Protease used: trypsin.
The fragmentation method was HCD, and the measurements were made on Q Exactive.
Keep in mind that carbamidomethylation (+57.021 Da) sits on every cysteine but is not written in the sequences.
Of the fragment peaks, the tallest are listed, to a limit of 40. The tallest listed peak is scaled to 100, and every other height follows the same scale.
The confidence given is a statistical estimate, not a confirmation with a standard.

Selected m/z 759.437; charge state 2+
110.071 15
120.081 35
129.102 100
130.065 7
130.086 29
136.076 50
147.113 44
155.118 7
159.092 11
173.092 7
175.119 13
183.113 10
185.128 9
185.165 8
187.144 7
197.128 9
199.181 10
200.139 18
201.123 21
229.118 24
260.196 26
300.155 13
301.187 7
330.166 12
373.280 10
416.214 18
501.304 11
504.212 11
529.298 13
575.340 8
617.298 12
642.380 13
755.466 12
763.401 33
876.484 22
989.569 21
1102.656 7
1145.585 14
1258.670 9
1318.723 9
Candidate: no confident match